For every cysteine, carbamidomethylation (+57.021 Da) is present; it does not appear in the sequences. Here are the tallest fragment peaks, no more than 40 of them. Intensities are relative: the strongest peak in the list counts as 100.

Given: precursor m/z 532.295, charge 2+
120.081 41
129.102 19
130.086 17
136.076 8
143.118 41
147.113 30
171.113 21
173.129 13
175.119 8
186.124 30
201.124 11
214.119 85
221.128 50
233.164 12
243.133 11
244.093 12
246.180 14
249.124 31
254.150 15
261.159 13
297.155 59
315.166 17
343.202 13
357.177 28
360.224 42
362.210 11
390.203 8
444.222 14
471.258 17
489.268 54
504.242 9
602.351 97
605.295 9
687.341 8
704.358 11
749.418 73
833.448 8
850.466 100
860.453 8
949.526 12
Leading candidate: (carb)-AVTFLENVK [high]
Bonds covered: 7 of 8
Observed mass: 1062.575 Da
Assignments:
  147.113 y1+
  246.180 y2+
  360.224 y3+
  489.268 y4+
  602.351 y5+
  749.418 y6+
  850.466 y7+
  214.119 b2+
  315.166 b3+
  704.358 b6+
  129.102 y1-H2O+
  130.086 y1-NH3+
  471.258 y4-H2O+
  297.155 b3-H2O+
  444.222 b4-H2O+
  186.124 a2+
  173.129 internal VT-CO
  201.124 internal VT
  221.128 internal TF-CO
  233.164 internal FL-CO
  243.133 internal LE
  244.093 internal EN
  249.124 internal TF
  261.159 internal FL
  357.177 internal LEN
  362.210 internal TFL
  390.203 internal FLE
  504.242 internal FLEN
  120.081 Imm-F

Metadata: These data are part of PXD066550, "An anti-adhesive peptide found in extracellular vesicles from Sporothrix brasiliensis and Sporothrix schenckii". The sample comes from Sporothrix sp. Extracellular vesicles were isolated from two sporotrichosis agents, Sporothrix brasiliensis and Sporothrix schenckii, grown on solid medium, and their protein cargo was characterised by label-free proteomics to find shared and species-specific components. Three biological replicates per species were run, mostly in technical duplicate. Peptides were generated by digestion with trypsin. Mass spectrometer: Orbitrap Exploris 480. Fragmentation method: HCD.